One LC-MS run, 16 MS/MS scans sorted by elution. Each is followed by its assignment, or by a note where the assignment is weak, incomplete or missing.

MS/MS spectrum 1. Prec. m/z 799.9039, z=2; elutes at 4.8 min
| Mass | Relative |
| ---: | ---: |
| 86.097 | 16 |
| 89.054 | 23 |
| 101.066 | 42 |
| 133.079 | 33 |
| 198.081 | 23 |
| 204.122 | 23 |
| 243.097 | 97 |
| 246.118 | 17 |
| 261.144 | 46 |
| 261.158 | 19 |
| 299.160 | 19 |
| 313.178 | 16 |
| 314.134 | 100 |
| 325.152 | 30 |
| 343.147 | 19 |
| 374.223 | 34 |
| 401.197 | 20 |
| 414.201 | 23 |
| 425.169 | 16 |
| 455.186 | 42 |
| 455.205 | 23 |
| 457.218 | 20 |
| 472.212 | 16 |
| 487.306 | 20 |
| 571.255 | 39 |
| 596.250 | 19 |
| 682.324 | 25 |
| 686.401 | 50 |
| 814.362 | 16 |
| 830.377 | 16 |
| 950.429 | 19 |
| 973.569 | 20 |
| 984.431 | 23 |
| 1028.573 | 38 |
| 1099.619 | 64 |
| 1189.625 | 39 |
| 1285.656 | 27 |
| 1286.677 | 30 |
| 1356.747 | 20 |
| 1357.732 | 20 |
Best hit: [Carbamidomethyl]-ANAWANEVAQILGGK 35%
Identified fragments: 86.10 = imm. L/I, 261.16 = y3, 571.26 = b5, 814.36 = b7, 1028.57 = y10, 1099.62 = y11, 1356.75 = y13

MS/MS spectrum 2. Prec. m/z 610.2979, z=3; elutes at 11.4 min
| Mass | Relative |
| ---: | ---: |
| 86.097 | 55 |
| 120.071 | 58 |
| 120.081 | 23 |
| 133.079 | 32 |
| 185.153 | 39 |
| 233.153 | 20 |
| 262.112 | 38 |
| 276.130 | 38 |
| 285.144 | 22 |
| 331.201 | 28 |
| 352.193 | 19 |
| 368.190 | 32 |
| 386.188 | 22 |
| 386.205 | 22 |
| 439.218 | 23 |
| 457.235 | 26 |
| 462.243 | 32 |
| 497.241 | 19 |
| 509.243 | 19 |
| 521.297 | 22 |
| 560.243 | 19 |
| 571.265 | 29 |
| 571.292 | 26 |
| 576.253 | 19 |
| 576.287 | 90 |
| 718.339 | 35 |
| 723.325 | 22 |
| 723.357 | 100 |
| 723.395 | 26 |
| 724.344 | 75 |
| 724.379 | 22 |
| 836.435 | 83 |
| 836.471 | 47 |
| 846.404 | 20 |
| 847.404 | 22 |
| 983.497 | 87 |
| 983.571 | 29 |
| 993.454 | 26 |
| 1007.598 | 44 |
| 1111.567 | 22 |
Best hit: [Carbamidomethyl]-INTANFQFLFNMGVR 70%
Identified fragments: 86.10 = imm. L/I, 120.08 = imm. F, 276.13 = internal-FQ, 331.20 = y3, 368.19 = b3-18, 386.21 = b3, 439.22 = b4-18, 457.24 = b4, 462.24 = y4, 571.29 = b5, 576.29 = y5, 718.34 = b6, 723.36 = y6, 836.44 = y7, 846.40 = b7, 983.50 = y8, 993.45 = b8, 1111.57 = y9

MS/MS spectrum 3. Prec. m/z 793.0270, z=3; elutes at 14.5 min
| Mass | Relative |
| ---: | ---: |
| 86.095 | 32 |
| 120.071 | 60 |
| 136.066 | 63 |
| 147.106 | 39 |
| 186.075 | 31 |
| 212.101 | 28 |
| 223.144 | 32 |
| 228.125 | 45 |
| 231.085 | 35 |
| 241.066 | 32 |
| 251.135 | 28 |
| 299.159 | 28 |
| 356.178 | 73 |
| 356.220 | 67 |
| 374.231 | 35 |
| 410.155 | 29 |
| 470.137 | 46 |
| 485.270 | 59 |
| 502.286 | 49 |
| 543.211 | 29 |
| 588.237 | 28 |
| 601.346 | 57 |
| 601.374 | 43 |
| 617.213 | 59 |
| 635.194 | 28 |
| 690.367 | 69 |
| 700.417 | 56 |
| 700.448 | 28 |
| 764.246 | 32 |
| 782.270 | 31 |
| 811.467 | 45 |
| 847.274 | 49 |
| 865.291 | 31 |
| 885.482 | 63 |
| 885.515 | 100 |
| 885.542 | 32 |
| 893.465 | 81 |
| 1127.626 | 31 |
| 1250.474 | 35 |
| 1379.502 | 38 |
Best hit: EEDGGFM[Oxidation]TFGYELGQVVQQVK 85%
Monoisotopic mass: 2376.0944 Da
Cleavages seen: 6 of 20
Identified fragments: 86.10 = imm. L/I, 485.27 = y4-17, 601.37 = y5, 617.21 = b6-18, 700.45 = y6, 764.25 = b7-18, 782.27 = b7, 811.47 = y7-17, 865.29 = b8-18, 885.52 = y8, 1127.63 = y10, 1250.47 = b11, 1379.50 = b12

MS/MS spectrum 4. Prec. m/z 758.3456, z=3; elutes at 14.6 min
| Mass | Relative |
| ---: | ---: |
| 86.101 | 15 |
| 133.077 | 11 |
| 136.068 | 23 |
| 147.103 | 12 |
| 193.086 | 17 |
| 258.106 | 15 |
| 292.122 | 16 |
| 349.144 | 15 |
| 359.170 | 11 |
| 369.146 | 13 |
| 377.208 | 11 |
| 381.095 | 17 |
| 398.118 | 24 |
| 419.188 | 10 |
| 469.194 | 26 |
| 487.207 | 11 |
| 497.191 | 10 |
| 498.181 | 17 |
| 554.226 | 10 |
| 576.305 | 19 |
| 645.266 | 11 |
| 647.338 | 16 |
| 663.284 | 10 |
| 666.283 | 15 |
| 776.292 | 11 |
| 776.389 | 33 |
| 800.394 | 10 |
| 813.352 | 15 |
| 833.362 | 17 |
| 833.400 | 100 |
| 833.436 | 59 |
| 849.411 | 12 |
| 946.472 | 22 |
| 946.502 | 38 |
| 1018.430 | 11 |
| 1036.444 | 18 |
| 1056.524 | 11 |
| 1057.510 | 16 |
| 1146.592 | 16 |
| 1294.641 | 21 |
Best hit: ENDGVFMSVGYQIGEAAQMVK 60%
Identified fragments: 497.19 = b5-18, 498.18 = b5-17, 776.29 = b7-17, 776.39 = y7, 946.50 = y9, 1018.43 = b10-18, 1036.44 = b10, 1294.64 = y12

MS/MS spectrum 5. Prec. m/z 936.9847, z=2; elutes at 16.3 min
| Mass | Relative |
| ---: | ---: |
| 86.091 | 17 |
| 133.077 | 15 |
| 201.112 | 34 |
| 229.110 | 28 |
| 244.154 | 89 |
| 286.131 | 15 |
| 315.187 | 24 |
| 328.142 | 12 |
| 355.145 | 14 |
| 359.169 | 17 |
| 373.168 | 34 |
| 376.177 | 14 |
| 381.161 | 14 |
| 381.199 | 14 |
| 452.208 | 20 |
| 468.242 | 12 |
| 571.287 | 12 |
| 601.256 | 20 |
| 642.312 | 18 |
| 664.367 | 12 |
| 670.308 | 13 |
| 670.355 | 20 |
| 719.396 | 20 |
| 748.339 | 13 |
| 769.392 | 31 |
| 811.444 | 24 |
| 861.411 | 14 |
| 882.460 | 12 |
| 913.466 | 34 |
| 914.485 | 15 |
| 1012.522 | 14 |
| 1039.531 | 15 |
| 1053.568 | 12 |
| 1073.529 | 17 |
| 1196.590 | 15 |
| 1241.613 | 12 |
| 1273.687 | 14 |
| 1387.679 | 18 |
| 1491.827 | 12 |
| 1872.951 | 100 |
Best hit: DLGSLDFIVH[Carbamidomethyl]SVAFAPK 35%
Identified fragments: 373.17 = b4, 468.24 = b5-18, 719.40 = y7, 748.34 = b7, 1241.61 = b11

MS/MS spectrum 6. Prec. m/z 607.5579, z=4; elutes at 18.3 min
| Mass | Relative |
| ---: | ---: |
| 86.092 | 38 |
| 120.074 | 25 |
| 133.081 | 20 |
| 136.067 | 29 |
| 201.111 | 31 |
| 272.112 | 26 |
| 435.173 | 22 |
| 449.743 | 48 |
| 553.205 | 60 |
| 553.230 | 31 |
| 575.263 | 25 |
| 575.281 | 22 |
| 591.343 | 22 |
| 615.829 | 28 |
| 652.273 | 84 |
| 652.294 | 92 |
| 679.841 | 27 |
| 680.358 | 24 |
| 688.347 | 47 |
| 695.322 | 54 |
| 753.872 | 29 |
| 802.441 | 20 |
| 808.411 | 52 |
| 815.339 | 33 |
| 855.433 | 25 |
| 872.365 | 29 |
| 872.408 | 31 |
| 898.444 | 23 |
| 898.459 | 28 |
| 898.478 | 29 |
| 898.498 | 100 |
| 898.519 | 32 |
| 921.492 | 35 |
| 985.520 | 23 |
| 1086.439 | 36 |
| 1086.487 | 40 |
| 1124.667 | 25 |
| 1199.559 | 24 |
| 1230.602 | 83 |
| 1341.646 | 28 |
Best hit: DEVTHLILFQNMINALRNER selected as M+1 30% / DEVTHLILFQN[Deamidated]MINALRNER 10%
Identified fragments (first sequence): 615.83 = y10^2, 679.84 = y11^2, 695.32 = b6, 808.41 = b7, 855.43 = y7-17, 921.49 = b8, 1230.60 = y10, 1341.65 = y11-17

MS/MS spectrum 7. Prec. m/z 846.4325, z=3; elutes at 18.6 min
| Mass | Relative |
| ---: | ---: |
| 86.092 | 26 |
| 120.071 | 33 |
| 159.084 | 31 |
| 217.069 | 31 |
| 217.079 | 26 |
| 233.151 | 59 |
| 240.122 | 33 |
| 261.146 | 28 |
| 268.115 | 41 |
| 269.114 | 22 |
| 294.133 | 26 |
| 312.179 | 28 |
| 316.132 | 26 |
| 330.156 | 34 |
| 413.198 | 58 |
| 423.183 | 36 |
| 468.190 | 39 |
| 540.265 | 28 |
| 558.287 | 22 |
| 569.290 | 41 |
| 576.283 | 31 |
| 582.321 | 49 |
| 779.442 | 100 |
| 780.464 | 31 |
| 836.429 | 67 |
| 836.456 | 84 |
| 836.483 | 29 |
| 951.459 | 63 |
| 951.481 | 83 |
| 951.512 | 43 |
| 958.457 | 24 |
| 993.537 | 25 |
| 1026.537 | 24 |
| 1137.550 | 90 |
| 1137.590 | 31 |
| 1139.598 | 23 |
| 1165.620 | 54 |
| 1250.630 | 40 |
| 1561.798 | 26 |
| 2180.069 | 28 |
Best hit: LFSEVIESAPTILWN[Deamidated]GPLGVHEK 30% / LFSEVIESAPTIIWN[Deamidated]GPLGVHEK 30%
Identified fragments (first sequence): 558.29 = b5-18, 569.29 = y10^2, 779.44 = y7, 836.46 = y8, 951.48 = y9, 1137.55 = y10, 1250.63 = y11, 1561.80 = y14

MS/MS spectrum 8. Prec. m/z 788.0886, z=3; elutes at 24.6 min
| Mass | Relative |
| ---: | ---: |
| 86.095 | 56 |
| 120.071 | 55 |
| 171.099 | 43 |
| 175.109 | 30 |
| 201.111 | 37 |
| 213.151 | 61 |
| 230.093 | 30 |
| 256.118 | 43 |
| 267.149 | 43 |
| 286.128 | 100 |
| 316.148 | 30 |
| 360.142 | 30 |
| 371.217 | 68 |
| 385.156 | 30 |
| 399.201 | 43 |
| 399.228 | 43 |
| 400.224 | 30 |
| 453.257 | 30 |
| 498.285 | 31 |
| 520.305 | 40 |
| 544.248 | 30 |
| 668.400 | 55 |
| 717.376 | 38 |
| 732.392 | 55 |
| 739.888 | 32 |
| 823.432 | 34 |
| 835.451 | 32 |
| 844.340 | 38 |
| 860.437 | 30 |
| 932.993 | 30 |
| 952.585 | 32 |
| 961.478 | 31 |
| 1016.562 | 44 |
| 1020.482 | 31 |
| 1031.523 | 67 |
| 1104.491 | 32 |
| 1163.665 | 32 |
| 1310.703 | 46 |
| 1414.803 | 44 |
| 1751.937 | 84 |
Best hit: VADLVLWSPAFFGVKPN[Deamidated]M[Oxidation]IIK 80%
Identified fragments: 86.10 = imm. L/I, 399.23 = b4, 498.29 = b5, 520.31 = y4, 732.39 = y6, 739.89 = y13^2, 932.99 = y16^2, 1016.56 = y9, 1163.67 = y10, 1310.70 = y11, 1414.80 = y13-64, 1751.94 = y15

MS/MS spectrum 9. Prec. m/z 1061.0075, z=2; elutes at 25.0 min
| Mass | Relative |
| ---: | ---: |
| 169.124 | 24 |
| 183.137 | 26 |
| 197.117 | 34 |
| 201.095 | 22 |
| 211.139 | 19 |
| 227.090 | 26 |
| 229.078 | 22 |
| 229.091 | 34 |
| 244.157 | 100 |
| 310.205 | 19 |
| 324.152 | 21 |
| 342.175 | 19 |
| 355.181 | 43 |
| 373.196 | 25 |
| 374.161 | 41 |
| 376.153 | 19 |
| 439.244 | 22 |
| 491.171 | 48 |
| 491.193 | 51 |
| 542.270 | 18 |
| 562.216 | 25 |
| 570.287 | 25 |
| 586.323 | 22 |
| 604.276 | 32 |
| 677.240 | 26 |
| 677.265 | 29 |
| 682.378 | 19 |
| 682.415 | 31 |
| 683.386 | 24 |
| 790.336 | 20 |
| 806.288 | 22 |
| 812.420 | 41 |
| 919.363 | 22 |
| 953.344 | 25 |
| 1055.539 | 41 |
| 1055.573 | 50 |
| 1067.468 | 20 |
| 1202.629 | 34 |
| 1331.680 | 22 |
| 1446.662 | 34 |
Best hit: unknown

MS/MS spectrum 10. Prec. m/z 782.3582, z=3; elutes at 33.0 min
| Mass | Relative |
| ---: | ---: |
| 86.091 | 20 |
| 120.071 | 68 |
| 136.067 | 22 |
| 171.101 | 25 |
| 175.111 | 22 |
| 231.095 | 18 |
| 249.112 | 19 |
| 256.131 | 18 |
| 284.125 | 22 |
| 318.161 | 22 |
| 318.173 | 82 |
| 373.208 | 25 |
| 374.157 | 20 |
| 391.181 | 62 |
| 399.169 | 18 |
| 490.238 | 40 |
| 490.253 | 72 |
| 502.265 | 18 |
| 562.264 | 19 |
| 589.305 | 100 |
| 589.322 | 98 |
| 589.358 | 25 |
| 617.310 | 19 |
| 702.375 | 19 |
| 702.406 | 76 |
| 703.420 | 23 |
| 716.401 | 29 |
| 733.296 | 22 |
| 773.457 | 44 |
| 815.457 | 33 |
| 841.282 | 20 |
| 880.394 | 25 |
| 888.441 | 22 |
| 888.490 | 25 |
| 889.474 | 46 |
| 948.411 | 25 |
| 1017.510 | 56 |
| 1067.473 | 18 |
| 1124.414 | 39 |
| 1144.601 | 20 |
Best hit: VAFMPWN[Deamidated]GYNFEDAIVVSER 60% / VAFMPWNGYNFEDAIVVSER selected as M+1 15% / VAFMPWNGYN[Deamidated]FEDAIVVSER 10%
Taxon: Helicobacter pylori
Identified fragments (first sequence): 318.17 = b3, 374.16 = y3-17, 490.25 = y4, 589.32 = y5, 702.41 = y6, 773.46 = y7, 888.49 = y8, 1017.51 = y9, 1067.47 = b9

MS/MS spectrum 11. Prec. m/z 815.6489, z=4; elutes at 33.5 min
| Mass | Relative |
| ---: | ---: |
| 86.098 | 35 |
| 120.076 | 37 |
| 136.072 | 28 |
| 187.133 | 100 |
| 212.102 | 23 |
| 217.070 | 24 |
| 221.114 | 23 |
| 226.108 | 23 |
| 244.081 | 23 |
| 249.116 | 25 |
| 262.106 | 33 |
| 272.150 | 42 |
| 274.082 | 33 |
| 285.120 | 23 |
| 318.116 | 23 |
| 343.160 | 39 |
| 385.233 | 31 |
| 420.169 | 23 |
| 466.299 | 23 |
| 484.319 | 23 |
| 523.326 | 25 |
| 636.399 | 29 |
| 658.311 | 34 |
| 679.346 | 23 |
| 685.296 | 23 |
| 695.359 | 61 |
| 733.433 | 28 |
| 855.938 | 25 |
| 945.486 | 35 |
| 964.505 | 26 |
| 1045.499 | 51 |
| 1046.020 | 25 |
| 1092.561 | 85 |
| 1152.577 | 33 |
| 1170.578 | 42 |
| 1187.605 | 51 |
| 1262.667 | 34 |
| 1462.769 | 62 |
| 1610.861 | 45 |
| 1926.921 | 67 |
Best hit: TIGLVGLGDQDTYSETFAEGIFHIYEK[Carbamidomethyl]AK 20% / TIGLVGLGDQDTYSETFAEGIFHIYE[Carbamidomethyl]KAK 15%
Identified fragments (first sequence): 86.10 = imm. L/I, 120.08 = imm. F, 136.07 = imm. Y, 385.23 = b4, 466.30 = b5-18, 523.33 = b6-18, 636.40 = b7-18, 695.36 = y5, 855.94 = y14^2, 945.49 = y7, 1045.50 = y17^2, 1092.56 = y8, 1152.58 = b12-18, 1170.58 = b12, 1262.67 = y10, 1462.77 = y12, 1926.92 = y16

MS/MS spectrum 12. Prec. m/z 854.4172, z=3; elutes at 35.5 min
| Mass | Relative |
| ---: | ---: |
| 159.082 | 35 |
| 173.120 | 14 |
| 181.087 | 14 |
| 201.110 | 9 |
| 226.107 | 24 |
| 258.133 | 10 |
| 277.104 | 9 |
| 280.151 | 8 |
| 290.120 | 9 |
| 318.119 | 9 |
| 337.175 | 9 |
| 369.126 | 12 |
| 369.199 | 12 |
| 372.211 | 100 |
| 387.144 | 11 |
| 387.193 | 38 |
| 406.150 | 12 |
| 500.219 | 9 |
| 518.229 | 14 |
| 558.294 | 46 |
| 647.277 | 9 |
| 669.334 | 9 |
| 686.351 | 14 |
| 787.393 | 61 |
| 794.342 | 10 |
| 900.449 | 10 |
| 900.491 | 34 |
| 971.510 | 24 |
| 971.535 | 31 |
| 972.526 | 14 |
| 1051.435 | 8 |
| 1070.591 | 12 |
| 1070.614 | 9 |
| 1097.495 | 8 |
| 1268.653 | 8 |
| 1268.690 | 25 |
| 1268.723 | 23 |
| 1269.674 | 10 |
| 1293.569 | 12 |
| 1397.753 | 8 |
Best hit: SLWM[Oxidation]FEEQIEPAIALTQWPQK 35%
Identified fragments: 369.20 = b3-18, 558.29 = y4, 669.33 = y5-17, 686.35 = y5, 900.49 = y7, 971.54 = y8

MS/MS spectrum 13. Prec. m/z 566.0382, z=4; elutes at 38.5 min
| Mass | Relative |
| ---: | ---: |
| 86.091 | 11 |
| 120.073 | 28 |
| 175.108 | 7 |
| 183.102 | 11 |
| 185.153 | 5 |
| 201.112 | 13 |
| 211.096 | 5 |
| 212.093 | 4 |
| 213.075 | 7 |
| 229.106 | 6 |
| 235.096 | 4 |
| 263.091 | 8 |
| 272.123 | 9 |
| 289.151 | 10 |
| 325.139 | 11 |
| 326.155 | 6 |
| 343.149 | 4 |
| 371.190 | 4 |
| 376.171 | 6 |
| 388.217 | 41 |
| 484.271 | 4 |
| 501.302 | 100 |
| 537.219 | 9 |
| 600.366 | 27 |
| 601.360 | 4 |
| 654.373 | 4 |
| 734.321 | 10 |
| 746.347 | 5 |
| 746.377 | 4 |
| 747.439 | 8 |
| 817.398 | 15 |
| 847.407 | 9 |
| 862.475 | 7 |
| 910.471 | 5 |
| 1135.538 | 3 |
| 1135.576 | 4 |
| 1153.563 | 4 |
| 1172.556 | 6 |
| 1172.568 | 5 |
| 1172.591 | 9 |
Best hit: EVNPDIIKDEVFDFVIVNR 50%
Identified fragments: 747.44 = y6, 862.48 = y7, 1135.58 = b10-18, 1153.56 = b10

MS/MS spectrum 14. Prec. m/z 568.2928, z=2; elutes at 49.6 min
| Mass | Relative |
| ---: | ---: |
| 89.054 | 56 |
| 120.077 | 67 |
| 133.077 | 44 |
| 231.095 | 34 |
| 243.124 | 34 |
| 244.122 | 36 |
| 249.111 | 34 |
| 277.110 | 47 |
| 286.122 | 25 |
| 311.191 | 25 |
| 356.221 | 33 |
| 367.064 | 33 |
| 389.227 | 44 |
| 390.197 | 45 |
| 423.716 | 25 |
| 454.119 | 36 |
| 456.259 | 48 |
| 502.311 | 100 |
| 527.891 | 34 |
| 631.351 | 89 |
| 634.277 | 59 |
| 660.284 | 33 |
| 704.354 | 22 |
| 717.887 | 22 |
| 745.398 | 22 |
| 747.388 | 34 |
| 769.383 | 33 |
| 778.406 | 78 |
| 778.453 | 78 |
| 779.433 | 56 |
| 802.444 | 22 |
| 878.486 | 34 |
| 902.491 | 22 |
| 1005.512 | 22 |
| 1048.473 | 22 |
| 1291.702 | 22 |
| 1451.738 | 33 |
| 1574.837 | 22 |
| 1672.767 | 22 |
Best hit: AREFEQRAK selected as M+1 40%
Identified fragments: 244.12 = b4-17^2, 502.31 = y4, 631.35 = y5, 778.41 = y6

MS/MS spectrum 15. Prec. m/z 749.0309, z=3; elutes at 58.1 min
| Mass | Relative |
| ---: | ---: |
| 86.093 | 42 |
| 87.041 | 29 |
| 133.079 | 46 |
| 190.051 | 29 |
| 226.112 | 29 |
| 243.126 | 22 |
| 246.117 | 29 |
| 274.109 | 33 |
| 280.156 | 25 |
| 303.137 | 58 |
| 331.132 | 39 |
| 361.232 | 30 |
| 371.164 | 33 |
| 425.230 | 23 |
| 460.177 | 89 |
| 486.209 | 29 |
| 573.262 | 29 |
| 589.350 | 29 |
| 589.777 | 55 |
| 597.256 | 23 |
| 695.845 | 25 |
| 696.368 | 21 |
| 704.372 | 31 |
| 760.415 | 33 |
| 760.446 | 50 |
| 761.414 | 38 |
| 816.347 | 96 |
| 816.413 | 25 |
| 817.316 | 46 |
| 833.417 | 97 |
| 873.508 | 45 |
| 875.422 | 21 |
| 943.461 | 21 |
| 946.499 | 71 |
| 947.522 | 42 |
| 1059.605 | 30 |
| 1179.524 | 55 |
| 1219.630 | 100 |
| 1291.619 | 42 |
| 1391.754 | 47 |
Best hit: [Carbamidomethyl]-C[Carbamidomethyl]IELNEPIC[Carbamidomethyl]ILEDDITLK 65% / C[Carbamidomethyl]IE[Carbamidomethyl]LNEPIC[Carbamidomethyl]ILEDDITLK 5%
Identified fragments (first sequence): 86.09 = imm. L/I, 460.18 = b3, 573.26 = b4, 589.35 = y5, 704.37 = y6, 816.35 = b6, 833.42 = y7, 946.50 = y8, 1059.61 = y9, 1219.63 = y10

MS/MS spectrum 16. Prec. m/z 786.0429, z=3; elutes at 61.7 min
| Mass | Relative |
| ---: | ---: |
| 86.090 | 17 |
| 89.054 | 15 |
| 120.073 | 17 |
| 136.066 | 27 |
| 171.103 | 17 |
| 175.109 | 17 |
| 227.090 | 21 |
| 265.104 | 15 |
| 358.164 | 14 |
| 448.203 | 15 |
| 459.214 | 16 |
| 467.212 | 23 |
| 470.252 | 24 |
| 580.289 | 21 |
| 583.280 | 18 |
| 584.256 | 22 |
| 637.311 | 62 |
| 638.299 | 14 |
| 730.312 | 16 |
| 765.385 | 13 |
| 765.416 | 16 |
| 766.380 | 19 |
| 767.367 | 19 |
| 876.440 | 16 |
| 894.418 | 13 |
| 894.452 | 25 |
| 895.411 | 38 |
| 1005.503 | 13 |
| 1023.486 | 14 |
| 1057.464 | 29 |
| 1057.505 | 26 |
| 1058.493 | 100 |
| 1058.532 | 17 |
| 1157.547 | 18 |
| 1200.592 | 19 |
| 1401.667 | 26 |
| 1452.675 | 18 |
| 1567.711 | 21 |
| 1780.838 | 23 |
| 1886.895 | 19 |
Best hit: GLADIFPEINEVYEQ[Deamidated]GLYER 25%
Identified fragments: 448.20 = y7^2, 470.25 = b5, 766.38 = y6, 895.41 = y7, 1058.49 = y8, 1157.55 = y9, 1886.90 = y15

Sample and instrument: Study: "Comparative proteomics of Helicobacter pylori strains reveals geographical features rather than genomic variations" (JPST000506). Sample conditions: organism: Helicobacter pylori. Proteins were proteolysed with trypsin.